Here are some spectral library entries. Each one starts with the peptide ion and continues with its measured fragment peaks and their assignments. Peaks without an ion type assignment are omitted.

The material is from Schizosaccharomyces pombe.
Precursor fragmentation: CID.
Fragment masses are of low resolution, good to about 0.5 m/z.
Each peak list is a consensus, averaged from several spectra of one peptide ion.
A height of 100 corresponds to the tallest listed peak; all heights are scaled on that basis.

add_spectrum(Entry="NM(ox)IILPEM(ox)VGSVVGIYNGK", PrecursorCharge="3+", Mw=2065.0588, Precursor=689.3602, mzs=[262.1, 318.2, 375.2, 481.3, 482.4, 488.2, 489.3, 537.4, 565.9, 584.3, 594.4, 595.4, 600.4, 601.3, 602.3, 633.4, 650.0, 651.4, 652.4, 658.9, 708.5, 724.6, 733.5, 737.0, 750.4, 751.4, 781.1, 790.1, 793.5, 837.6, 846.6, 849.5, 875.1, 894.2, 903.2, 936.5, 960.5, 974.4, 993.5, 1073.5, 1199.5], intensities=[5, 13, 9, 38, 7, 26, 4, 8, 17, 6, 22, 6, 11, 42, 8, 4, 100, 96, 24, 27, 59, 13, 20, 35, 65, 18, 13, 10, 56, 14, 5, 4, 35, 14, 6, 4, 3, 6, 5, 4, 9], assignment=["b2", "y3", "b3", "y4", "y4 isotope", "b4", "b4 isotope", "b9^2+", "b10^2+", "b5-NH3", "y5", "y5 isotope", "b11-H2O^2+", "b5", "b5 isotope", "y6-H2O", "b12-H2O^2+", "y6", "y6 isotope", "b12^2+", "b13^2+", "y14-H2O^2+", "y14^2+", "b14^2+", "y7", "y7 isotope", "y15-H2O^2+", "y15^2+", "b15^2+", "y16-H2O^2+", "y16^2+", "y8", "b16^2+", "y17-H2O^2+", "y17^2+", "y9", "b18^2+", "b8", "y10", "b9", "b11-H2O"])
Reliability: very high

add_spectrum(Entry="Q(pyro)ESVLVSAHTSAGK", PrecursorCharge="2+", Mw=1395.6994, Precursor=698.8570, mzs=[328.0, 362.2, 399.2, 409.2, 410.3, 427.1, 428.3, 512.3, 522.2, 540.3, 541.2, 600.3, 611.3, 639.3, 653.4, 671.3, 672.3, 689.9, 758.4, 759.4, 857.4, 858.5, 916.4, 952.5, 953.5, 970.5, 971.5, 1035.5, 1175.5], intensities=[5, 4, 9, 17, 2, 31, 6, 3, 3, 41, 7, 11, 4, 10, 7, 22, 12, 46, 100, 20, 45, 17, 2, 4, 4, 21, 9, 3, 3], assignment=["b3", "y4", "a4", "b4-H2O", "b4-H2O isotope", "b4", "b4 isotope", "a5", "b5-H2O", "b5", "b5 isotope", "y6", "a6", "b6", "y7-H2O", "y7", "y7 isotope", "prec-H2O^2+", "y8", "y8 isotope", "y9", "y9 isotope", "b9-H2O", "y10-H2O", "y10-NH3", "y10", "y10 isotope", "b10", "b12-H2O"])
Reliability: very high